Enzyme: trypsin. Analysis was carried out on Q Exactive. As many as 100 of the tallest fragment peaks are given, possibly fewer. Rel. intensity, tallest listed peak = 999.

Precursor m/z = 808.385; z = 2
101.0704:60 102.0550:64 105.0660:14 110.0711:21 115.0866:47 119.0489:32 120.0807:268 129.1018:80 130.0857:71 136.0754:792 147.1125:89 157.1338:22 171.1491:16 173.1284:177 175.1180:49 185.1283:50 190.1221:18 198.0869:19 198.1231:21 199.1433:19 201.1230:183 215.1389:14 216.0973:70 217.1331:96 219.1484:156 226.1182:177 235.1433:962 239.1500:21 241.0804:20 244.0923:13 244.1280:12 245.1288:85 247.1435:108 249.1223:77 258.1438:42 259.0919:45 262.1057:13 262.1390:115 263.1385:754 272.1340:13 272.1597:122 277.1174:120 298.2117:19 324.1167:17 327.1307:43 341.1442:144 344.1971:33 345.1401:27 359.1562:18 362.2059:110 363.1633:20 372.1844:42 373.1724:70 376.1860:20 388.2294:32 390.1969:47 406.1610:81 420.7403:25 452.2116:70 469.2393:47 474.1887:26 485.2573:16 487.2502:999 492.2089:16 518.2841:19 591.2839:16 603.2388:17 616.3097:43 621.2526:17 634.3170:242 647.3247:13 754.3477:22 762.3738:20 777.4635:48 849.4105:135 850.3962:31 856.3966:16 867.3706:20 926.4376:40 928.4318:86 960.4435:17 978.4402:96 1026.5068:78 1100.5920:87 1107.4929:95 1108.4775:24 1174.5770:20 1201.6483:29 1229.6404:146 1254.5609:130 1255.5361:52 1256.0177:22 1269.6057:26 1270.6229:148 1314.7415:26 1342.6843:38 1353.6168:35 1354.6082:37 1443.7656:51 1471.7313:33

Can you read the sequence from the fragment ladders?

Precursor: m/z 808.385; charge: 2+; neutral mass: 1614.755 Da.

For the y series, read from the C-terminus and start from water plus a proton (19.018):
y1 147.1125: +128.0947 = K
y2 262.1390: +115.0265 = D
y3 390.1969: +128.0579 = Q
y4 487.2502: +97.0533 = P
y5 634.3170: +147.0668 = F
y6 762.3738: +128.0568 = Q
y7 849.4105: +87.0367 = S
y9 1107.4929: +258.0824 = perhaps E + E
y10 1254.5609: +147.0680 = F
y11 1353.6168: +99.0559 = V
From the last y ion to the intact peptide (MH+): 262.15 = a gap that fits V + Y (order open)

The b ions, taken from the N-terminus, build up from a proton (1.007):
b2 263.1385: +262.1312 = a gap that fits V + Y (order open)
b3 362.2059: +99.0674 = V

These steps get as far as [262.1312]VF[258.0824]SQFPQDK, leaving the gaps open.

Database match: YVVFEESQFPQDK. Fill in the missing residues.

262.1312 Da is YV, whose residues add up to 262.132.
258.0824 Da is EE, whose residues add up to 258.085.
Its calculated mass is 1614.757 Da, and the precursor gives 1614.755.

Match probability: 0.99
Peaks accounted for:
147.11 y1 +K
262.14 y2 +D
390.20 y3 +Q
487.25 y4 +P
634.32 y5 +F
762.37 y6 +Q
849.41 y7 +S
1107.49 y9 +EE
1254.56 y10 +F
1353.62 y11 +V
263.14 b2 +YV
362.21 b3 +V
129.10 y1-H2O
130.09 y1-NH3
244.13 y2-H2O
372.18 y3-H2O
373.17 y3-NH3
469.24 y4-H2O
616.31 y5-H2O
960.44 y8-H2O
245.13 b2-H2O
344.20 b3-H2O
235.14 a2
171.15 VV-CO internal
198.09 SQ-H2O internal
198.12 PQ-CO internal
199.14 VV internal
216.10 SQ internal
219.15 VF-CO internal
226.12 PQ internal
241.08 EE-H2O internal
244.09 QD internal
247.14 VF internal
249.12 FE-CO internal
259.09 EE internal
277.12 FE internal
327.13 ESQ-H2O internal
341.14 PQD internal
345.14 ESQ internal
363.16 SQF internal
376.19 VFE internal
406.16 FEE internal
492.21 ESQF internal
101.07 imm Q
102.06 imm E
120.08 imm F
136.08 imm Y